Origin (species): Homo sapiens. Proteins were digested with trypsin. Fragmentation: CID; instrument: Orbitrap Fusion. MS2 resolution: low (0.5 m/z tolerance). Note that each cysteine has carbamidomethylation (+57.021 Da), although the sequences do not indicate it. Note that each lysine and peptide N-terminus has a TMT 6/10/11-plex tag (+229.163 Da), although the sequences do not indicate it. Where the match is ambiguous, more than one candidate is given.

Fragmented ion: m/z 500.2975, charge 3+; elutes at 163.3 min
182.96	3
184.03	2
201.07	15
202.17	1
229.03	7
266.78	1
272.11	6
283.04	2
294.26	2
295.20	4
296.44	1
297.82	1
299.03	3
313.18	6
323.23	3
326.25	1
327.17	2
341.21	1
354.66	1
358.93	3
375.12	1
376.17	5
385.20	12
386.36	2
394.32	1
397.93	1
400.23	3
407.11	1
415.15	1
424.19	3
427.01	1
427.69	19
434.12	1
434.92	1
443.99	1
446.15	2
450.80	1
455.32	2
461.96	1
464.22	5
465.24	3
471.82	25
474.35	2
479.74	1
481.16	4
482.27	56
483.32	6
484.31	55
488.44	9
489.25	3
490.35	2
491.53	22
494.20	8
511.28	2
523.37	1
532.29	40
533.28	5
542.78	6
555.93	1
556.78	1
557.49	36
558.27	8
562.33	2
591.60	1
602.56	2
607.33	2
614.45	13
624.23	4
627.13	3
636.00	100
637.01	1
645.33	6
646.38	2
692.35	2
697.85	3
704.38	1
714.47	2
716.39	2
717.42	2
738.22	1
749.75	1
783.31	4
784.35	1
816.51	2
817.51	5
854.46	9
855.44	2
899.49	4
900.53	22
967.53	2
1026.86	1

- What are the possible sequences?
    DIVPEALFLPR	0.99

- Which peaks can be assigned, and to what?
  272.11 (y2) | 323.23 (y5++) | 358.93 (y6++) | 385.20 (y3) | 386.36 (y3 13C) | 427.69 (b6++) | 471.82 (y8++) | 484.31 (b7++) | 532.29 (y4) | 533.28 (y4 13C) | 557.49 (b8++ or b3) | 614.45 (b9++) | 645.33 (y5) | 646.38 (y5 13C) | 783.31 (b5) | 784.35 (b5 13C) | 854.46 (b6) | 855.44 (b6 13C)

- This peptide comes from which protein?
  Cadherin-6 (CDH6, P55285), residues 691 to 701.

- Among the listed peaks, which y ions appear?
  y2, y3, y4, y5, y6 and y8.

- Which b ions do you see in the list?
  b5, b6, b7 and b9.

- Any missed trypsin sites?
  Zero.